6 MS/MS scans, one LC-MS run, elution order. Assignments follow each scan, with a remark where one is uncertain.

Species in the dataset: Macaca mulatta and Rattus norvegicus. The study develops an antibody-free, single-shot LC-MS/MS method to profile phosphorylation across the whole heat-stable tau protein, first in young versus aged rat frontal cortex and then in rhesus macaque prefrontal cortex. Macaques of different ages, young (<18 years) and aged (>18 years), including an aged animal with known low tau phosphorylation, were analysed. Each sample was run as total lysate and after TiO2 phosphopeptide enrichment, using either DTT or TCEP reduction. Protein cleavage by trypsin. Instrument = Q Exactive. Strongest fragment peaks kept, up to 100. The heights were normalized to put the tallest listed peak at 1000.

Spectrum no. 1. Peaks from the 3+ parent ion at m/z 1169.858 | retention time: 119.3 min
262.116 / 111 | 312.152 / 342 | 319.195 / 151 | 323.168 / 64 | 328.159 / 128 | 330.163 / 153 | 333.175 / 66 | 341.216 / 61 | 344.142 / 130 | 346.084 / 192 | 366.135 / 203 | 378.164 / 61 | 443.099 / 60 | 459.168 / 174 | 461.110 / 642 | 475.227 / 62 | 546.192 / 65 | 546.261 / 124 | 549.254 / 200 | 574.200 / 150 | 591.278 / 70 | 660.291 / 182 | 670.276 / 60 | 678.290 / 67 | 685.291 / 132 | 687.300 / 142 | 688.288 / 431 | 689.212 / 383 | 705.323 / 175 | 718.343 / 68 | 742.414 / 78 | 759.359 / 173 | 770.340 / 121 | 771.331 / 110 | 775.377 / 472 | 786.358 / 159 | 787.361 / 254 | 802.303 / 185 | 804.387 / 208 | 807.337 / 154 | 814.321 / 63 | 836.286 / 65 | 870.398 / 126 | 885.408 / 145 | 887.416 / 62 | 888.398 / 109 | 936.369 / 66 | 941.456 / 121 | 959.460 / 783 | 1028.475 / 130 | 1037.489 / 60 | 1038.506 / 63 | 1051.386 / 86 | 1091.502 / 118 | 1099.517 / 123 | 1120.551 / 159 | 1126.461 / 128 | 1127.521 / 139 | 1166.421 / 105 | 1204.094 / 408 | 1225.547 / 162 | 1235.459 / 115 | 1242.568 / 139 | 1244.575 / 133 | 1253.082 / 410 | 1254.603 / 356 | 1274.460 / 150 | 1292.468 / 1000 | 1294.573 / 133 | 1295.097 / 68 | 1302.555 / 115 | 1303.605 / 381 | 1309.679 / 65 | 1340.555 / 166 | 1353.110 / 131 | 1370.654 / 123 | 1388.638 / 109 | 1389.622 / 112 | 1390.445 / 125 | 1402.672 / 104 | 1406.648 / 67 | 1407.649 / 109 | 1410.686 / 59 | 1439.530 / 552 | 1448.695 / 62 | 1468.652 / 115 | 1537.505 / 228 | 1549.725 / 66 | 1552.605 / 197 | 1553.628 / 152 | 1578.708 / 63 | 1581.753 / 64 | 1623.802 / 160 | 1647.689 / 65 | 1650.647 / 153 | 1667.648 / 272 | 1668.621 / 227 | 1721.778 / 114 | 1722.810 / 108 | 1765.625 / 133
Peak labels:
* 312.15 = b3-H2O
* 319.20 = y3
* 328.16 = int(NNV)
* 330.16 = b3
* 378.16 = int(TEF)
* 475.23 = int(FNNV)
* 591.28 = b5
* 687.30 = b6-H2O
* 688.29 = b6-NH3
* 705.32 = b6
* 775.38 = y7
* 787.36 = b7-NH3
* 804.39 = b7
* 870.40 = y16²⁺
* 887.42 = b8-H2O
* 888.40 = b8-NH3
* 941.46 = y9-H2O
* 959.46 = y9
* 1028.48 = y10-H3PO4
* 1126.46 = y10
* 1225.55 = y11
* 1242.57 = y12-H3PO4
* 1253.08 = y23-H3PO4²⁺
* 1303.61 = y24-H3PO4²⁺
* 1340.56 = y12
* 1370.65 = y13-H3PO4
* 1468.65 = y13
* 1581.75 = y14
* 1721.78 = y16-H2O
Top candidate: VTEFNNVTPLS(+79.97)EEEVASIKDVS(+79.97)PSPETETAK (likely) / VTEFNNVTPLSEEEVAS(+79.97)IKDVS(+79.97)PSPETETAK (long shot)
From protein: Microtubule-associated protein 4 (Map4, Q5M7W5)

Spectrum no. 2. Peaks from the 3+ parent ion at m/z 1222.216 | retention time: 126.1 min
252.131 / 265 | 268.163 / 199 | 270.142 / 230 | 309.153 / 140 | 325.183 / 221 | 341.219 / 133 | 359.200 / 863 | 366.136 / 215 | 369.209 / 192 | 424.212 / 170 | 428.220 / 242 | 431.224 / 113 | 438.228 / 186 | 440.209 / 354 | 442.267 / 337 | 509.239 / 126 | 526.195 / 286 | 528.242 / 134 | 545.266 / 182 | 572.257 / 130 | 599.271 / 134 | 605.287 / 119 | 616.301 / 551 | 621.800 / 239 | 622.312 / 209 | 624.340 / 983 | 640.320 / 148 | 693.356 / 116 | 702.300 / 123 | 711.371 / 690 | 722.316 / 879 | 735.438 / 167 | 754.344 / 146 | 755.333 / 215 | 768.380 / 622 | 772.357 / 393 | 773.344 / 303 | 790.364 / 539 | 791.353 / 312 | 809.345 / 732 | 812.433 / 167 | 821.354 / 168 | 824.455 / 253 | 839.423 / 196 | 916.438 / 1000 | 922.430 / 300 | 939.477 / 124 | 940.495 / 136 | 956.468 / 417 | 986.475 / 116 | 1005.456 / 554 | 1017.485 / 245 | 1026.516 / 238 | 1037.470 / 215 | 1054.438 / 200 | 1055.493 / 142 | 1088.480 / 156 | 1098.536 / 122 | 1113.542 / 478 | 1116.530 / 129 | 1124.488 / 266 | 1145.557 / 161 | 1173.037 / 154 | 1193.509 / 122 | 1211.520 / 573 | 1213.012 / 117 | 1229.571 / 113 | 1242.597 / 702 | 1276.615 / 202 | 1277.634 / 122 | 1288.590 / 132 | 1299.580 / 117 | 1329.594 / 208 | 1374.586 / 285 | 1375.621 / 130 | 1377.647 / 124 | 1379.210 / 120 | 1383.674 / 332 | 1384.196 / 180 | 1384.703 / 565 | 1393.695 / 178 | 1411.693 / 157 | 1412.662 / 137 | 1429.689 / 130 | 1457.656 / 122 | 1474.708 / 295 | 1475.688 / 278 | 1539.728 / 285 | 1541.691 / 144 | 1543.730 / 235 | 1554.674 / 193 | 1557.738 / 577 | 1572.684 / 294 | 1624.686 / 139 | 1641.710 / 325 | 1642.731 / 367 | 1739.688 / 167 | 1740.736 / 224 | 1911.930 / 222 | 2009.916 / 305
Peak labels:
* 252.13 = int(PTA-H2O)
* 268.16 = int(PGL)
* 270.14 = int(PTA)
* 325.18 = int(PVQ)
* 359.20 = y3
* 369.21 = int(PTAV)
* 424.21 = b5-H2O
* 428.22 = y4-H3PO4
* 431.22 = int(PGLY)
* 440.21 = int(PVQD)
* 526.20 = y4
* 545.27 = int(PGLYN)
* 605.29 = b6
* 616.30 = int(PGLYNA)
* 624.34 = y6-H3PO4
* 640.32 = int(PVQDSL)
* 702.30 = b7-NH3
* 711.37 = y7-H3PO4
* 722.32 = y6
* 772.36 = b8-H2O
* 773.34 = b8-NH3
* 790.36 = b8
* 809.35 = y7
* 821.35 = y15-H3PO4²⁺
* 824.46 = y8-H3PO4
* 922.43 = y8
* 939.48 = y9-H3PO4
* 986.48 = b10
* 1005.46 = y19-H3PO4²⁺
* 1026.52 = y10-H3PO4
* 1037.47 = y9
* 1054.44 = y19²⁺
* 1113.54 = y11-H3PO4
* 1124.49 = y10
* 1193.51 = y11-H2O
* 1211.52 = y11
* 1229.57 = b12
* 1276.62 = y12-H3PO4
* 1299.58 = b13-NH3
* 1374.59 = y12
* 1377.65 = y13-H3PO4
* 1411.69 = b14-H2O
* 1412.66 = b14-NH3
* 1429.69 = b14
* 1474.71 = y14-H3PO4
* 1539.73 = b15-H2O
* 1554.67 = y14-H2O
* 1557.74 = b15
* 1572.68 = y14
* 1641.71 = y15-H3PO4
* 1739.69 = y15
* 2009.92 = y19-H3PO4
Top candidate: SSPGLYNAPVQDSLQPTAVS(+79.97)PTYSSDISPVS(+79.97)PSR (near certain)
Modified residues: phosphorylation on S20 and phosphorylation on S31 | Backbone bonds with an ion: 17 of 33 | From protein: Synaptopodin (Synpo, Q9Z327)

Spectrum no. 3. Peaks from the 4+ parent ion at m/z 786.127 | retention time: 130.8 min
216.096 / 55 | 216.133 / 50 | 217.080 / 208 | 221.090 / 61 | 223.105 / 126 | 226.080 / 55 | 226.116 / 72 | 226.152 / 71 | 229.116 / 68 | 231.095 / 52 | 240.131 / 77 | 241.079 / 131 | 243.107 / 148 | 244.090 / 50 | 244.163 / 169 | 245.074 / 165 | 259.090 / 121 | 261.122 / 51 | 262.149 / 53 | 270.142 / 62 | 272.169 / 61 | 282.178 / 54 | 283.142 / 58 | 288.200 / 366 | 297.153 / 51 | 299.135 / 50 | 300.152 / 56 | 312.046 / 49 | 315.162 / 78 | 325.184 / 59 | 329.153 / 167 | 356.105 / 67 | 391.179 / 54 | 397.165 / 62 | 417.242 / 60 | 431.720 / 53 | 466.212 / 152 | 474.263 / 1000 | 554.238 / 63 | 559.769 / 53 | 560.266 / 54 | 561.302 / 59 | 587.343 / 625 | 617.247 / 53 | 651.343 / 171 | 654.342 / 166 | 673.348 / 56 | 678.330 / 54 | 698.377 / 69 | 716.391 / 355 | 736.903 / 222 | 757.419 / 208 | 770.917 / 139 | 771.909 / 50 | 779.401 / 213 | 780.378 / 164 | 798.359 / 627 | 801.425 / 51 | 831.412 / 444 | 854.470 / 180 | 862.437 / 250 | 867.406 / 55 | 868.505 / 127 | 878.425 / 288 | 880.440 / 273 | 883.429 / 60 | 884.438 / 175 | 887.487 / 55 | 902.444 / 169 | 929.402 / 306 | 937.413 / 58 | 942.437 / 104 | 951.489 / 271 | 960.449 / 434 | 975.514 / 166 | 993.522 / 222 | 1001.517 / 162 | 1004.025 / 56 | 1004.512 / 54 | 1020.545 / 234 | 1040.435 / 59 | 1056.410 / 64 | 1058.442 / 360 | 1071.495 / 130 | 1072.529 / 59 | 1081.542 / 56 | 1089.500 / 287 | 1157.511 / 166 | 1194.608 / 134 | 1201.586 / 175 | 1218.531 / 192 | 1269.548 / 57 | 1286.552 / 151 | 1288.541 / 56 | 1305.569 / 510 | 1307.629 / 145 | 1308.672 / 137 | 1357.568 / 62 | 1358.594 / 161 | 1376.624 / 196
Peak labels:
* 216.10 = int(EN-CO)
* 217.08 = int(ES)
* 226.08 = int(EN-H2O)
* 231.10 = int(EE-CO)
* 241.08 = int(EE-H2O)
* 243.11 = int(NQ)
* 244.09 = int(EN)
* 245.07 = int(ED)
* 259.09 = int(EE)
* 288.20 = y2
* 297.15 = int(ISN-H2O)
* 300.15 = int(ELG)
* 315.16 = int(ISN)
* 417.24 = y3
* 431.72 = b8-H2O²⁺
* 474.26 = y4
* 587.34 = y5
* 651.34 = b6
* 654.34 = b12²⁺
* 698.38 = y6-H2O
* 716.39 = y6
* 779.40 = b7
* 831.41 = y7
* 862.44 = b8-H2O
* 880.44 = b8
* 883.43 = b16²⁺
* 942.44 = y8-H2O
* 960.45 = y8
* 975.51 = b9-H2O
* 993.52 = b9
* 1071.50 = y9-H2O
* 1089.50 = y9
* 1194.61 = b11
* 1218.53 = y10
* 1269.55 = b23-NH3²⁺
* 1288.54 = y11-NH3
* 1305.57 = y11
* 1358.59 = y12-H2O
* 1376.62 = y12
Top candidate: IAESHLQTISNLSENQASEEEDELGELR (near certain)
Modified residues: none | Backbone bonds with an ion: 17 of 27

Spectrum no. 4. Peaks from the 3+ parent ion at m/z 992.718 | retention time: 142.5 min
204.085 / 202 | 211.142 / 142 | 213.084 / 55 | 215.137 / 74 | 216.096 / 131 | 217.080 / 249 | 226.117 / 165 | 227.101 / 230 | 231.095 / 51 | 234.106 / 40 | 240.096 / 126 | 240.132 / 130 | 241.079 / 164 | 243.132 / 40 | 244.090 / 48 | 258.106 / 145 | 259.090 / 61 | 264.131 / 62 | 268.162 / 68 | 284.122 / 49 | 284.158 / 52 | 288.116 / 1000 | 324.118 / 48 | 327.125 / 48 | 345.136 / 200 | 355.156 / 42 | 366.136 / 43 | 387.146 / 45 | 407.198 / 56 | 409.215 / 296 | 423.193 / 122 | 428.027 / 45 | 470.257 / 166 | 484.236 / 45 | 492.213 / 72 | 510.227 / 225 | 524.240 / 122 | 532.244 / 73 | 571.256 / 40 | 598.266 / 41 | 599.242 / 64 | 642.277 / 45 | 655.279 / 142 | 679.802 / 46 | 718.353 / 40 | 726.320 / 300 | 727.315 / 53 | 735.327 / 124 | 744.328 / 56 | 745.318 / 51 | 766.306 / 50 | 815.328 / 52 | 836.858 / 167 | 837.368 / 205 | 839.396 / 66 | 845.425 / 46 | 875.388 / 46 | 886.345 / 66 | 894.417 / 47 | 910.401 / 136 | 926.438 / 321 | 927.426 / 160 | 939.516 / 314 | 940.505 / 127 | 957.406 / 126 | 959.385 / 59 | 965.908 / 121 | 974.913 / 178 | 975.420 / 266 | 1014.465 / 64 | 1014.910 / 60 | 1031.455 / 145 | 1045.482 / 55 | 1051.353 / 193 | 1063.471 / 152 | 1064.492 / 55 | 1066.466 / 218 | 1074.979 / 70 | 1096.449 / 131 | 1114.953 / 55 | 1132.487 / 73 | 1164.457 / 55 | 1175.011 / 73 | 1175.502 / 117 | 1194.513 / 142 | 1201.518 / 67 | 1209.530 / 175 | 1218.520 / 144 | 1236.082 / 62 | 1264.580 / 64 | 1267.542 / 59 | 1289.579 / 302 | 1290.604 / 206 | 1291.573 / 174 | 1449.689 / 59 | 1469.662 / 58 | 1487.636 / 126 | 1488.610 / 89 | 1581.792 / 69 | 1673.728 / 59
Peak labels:
* 217.08 = b2
* 327.13 = b3-H2O
* 345.14 = b3
* 409.22 = y3
* 524.24 = y4
* 532.24 = y9²⁺
* 655.28 = y5
* 679.80 = y12-H3PO4²⁺
* 726.32 = y6
* 744.33 = y13-H3PO4²⁺
* 836.86 = y15-H3PO4²⁺
* 837.37 = y15-H3PO4²⁺ 13C
* 839.40 = y7
* 910.40 = y16-H3PO4²⁺
* 926.44 = y8
* 959.39 = y16²⁺
* 974.91 = y17-H3PO4²⁺
* 975.42 = y17-H3PO4²⁺ 13C
* 1031.46 = y18-H3PO4²⁺
* 1045.48 = y9-H2O
* 1114.95 = y19-H3PO4²⁺
* 1175.50 = y10-NH3
* 1289.58 = y11
* 1487.64 = y13-H3PO4
Top candidate: SEQSSMS(+79.97)IEFGQES(+79.97)PEHSLAMDFSR (long shot) / SEQSS(+79.97)MSIEFGQES(+79.97)PEHSLAMDFSR (long shot) / SEQS(+79.97)SMSIEFGQES(+79.97)PEHSLAMDFSR (long shot)

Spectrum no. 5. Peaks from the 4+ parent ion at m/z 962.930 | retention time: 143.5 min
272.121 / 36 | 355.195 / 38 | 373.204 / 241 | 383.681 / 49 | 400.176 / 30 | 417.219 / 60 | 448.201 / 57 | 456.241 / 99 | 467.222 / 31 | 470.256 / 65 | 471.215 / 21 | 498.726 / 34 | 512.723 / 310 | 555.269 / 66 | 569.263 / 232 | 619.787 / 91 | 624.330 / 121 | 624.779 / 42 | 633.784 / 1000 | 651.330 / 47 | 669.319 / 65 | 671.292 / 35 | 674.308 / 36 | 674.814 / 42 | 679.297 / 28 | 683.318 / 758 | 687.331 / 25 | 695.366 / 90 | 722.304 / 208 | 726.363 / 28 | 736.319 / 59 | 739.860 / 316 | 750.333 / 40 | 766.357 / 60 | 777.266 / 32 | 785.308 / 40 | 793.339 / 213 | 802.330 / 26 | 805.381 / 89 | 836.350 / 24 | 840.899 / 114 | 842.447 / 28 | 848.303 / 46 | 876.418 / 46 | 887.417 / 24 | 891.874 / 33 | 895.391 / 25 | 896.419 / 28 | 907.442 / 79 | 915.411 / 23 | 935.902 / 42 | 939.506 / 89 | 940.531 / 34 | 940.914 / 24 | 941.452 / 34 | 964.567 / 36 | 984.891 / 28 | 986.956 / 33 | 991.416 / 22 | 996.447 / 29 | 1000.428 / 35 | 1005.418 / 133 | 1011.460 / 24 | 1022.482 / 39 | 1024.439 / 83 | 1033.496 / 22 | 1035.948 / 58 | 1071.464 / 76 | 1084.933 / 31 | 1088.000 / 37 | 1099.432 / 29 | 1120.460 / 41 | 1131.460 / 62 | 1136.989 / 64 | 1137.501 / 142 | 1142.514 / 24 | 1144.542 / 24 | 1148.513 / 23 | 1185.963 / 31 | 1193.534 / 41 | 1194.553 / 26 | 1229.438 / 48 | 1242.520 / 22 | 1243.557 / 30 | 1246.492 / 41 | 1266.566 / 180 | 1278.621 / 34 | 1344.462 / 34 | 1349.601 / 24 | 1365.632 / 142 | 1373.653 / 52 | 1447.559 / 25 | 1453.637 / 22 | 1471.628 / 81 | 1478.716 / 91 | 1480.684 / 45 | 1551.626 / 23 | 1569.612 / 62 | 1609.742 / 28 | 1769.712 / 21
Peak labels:
* 272.12 = int(AAE)
* 355.20 = y3-H2O
* 373.20 = y3
* 383.68 = b6²⁺
* 400.18 = int(AEAQ)
* 417.22 = b3
* 448.20 = b7²⁺
* 456.24 = y4-H3PO4
* 512.72 = b8²⁺
* 569.26 = b9²⁺
* 624.33 = y6-H3PO4
* 624.78 = b10-H2O²⁺
* 633.78 = b10²⁺
* 651.33 = b5
* 674.31 = b11-H2O²⁺
* 674.81 = b11-H2O²⁺ 13C
* 683.32 = b11²⁺
* 695.37 = y7-H3PO4
* 722.30 = y6
* 736.32 = y14-H3PO4²⁺
* 739.86 = b12²⁺
* 766.36 = b6
* 785.31 = y14²⁺
* 793.34 = y7
* 805.38 = b13²⁺
* 836.35 = y16-H3PO4²⁺
* 840.90 = b14²⁺
* 876.42 = b15²⁺
* 895.39 = b7
* 907.44 = y9-H3PO4
* 935.90 = y18-H3PO4²⁺
* 984.89 = y18²⁺
* 996.45 = a8
* 1000.43 = y19-H3PO4²⁺
* 1005.42 = y9
* 1024.44 = b8
* 1035.95 = y20-H3PO4²⁺
* 1071.46 = y21-H3PO4²⁺
* 1084.93 = y20²⁺
* 1120.46 = y21²⁺
* 1131.46 = y11-H3PO4
* 1136.99 = y22-H3PO4²⁺
* 1185.96 = y22²⁺
* 1193.53 = y23-H3PO4²⁺
* 1229.44 = y11
* 1242.52 = y23²⁺
* 1246.49 = y12-H3PO4
* 1266.57 = b10
* 1344.46 = y12
* 1365.63 = b11
* 1471.63 = y14-H3PO4
* 1478.72 = b12
* 1569.61 = y14
* 1609.74 = b13
Top candidate: RPYPHDEELEVLMAAEAQAEPKDGS(+79.97)PDAPAT(+79.97)PEK (near certain)
Modified residues: phosphorylation on S25 and phosphorylation on T31 | Backbone bonds with an ion: 20 of 33 | From protein: Microtubule-associated protein 2 (Map2, P15146)

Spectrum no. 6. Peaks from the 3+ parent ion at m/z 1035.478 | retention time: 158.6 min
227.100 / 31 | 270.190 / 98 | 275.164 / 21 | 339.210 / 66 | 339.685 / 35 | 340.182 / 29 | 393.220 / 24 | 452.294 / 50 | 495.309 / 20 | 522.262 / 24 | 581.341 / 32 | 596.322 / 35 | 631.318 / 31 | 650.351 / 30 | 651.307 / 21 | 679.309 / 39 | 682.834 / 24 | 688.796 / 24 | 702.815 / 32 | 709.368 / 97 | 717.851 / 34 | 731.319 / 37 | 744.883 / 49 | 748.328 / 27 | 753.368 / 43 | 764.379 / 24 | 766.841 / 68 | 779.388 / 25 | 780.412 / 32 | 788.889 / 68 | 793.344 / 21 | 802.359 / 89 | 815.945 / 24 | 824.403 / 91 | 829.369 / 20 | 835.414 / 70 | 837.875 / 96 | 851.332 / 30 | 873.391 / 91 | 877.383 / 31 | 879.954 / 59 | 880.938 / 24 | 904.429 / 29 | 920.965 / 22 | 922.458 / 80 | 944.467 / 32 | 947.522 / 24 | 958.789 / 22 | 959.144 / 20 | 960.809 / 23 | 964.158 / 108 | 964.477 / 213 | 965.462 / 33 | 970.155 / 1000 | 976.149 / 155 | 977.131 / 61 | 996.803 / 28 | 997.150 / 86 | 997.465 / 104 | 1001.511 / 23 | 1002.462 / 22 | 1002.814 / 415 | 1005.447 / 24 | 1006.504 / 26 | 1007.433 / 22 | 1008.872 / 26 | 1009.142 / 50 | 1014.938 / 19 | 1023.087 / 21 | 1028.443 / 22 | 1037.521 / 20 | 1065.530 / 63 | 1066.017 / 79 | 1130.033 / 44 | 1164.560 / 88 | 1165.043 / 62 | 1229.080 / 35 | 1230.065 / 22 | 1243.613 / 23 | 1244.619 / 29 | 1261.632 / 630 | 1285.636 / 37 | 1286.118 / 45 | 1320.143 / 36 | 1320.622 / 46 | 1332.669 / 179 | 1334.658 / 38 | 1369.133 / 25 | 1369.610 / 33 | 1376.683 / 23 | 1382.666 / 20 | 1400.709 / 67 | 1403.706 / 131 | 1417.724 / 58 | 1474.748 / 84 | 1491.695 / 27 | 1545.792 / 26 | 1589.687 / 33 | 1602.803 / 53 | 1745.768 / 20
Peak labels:
* 270.19 = b2
* 275.16 = y4²⁺
* 339.21 = b3-H3PO4
* 339.69 = y5²⁺
* 340.18 = int(PEL)
* 452.29 = b4-H3PO4
* 581.34 = b5-H3PO4
* 596.32 = y10²⁺
* 679.31 = b5
* 688.80 = b13-H3PO4²⁺
* 709.37 = y12²⁺
* 744.88 = y13²⁺
* 748.33 = b6-H3PO4
* 780.41 = y14²⁺
* 877.38 = b7-H3PO4
* 879.95 = y17²⁺
* 944.47 = y18²⁺
* 1001.51 = y19²⁺
* 1002.81 = prec-H3PO4³⁺
* 1005.45 = b9-H3PO4
* 1065.53 = y21²⁺
* 1130.03 = y22²⁺
* 1164.56 = y23-H3PO4²⁺
* 1165.04 = b23-H3PO4²⁺
* 1229.08 = y24-H3PO4²⁺
* 1285.64 = y25-H3PO4²⁺
* 1369.13 = y26-H3PO4²⁺
* 1400.71 = y12-NH3
* 1417.72 = y12
* 1589.69 = b16-H3PO4
Top candidate: RLS(+79.97)LES(+79.97)EGANEGAAAAPELSALEEAFRR (near certain)
Modified residues: phosphorylation on S3 and phosphorylation on S6 | Backbone bonds with an ion: 13 of 27 | From protein: Tubulin polymerization-promoting protein (Tppp, D3ZQL7)